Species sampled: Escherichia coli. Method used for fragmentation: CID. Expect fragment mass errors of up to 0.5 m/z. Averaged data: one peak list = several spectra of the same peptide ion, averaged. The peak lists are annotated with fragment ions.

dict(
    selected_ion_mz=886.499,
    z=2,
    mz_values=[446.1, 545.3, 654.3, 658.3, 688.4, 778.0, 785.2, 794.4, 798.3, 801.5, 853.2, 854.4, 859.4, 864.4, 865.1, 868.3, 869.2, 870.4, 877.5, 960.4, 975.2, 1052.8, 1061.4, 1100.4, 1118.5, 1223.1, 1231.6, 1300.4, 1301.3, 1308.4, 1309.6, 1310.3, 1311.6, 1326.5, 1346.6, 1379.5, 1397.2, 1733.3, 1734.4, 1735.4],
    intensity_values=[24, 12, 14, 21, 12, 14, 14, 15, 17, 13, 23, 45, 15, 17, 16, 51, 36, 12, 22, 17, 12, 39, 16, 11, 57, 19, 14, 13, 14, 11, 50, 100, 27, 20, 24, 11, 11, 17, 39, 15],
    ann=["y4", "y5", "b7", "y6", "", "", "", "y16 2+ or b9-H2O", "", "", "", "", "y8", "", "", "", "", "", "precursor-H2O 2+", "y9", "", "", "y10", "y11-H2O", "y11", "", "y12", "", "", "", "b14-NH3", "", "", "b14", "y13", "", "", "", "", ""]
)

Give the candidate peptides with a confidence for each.
* LAAGIDLGTTNSLVATVR, 99%